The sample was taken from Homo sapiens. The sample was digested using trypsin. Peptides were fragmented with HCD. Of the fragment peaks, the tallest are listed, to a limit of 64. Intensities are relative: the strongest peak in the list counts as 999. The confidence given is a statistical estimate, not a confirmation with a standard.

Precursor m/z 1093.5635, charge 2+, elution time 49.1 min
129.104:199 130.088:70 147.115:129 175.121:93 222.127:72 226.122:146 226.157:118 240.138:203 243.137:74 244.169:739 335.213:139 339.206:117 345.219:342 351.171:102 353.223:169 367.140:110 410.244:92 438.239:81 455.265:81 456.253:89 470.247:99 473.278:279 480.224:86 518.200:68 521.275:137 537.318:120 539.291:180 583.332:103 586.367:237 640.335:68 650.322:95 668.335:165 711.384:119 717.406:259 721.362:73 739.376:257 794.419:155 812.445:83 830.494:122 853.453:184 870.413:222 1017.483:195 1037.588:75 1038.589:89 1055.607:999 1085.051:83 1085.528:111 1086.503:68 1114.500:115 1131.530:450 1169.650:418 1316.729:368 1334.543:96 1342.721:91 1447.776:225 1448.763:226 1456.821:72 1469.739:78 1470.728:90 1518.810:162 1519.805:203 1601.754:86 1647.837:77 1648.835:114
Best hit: (-17.03)-QKIGEEAMFNPQLMIQTPK
Posterior probability: 99%
Alternatives: none close
Modified residues: cyclisation to pyroglutamate on the N-terminus | Calculated mass: 2185.0911 Da | Mass error: +9.7 ppm | Bonds covered: 16 of 18 | Protein's organism: Homo sapiens | Observed mass: 2185.112 Da | Stretches of unproven order: Q1-K2, P11-Q12
What each peak is:
y1-H2O 129.104
y1-NH3 130.088
y1 147.115
b2-H2O 222.127
int. PQ 226.122
y2-H2O 226.157
b2 240.138
y2 244.169
b3-H2O 335.213
int. PQL 339.206
y3 345.219
b3 353.223
b4 410.244
y4-H2O 455.265
y4-NH3 456.253
int. PQLM 470.247
y4 473.278
b5-H2O 521.275
b5 539.291
int. PQLMI 583.332
y5 586.367
b6-H2O 650.322
b6 668.335
y6 717.406
b7-H2O 721.362
b7 739.376
y7 830.494
b8 870.413
b9 1017.483
y9-H2O 1037.588
y9-NH3 1038.589
y9 1055.607
precursor-NH3++ 1085.051
b10-NH3 1114.500
b10 1131.530
y10 1169.650
y11 1316.729
y12 1447.776
b13 1469.739
y13 1518.810
y13 iso1 1519.805
y14 1647.837
y14 iso1 1648.835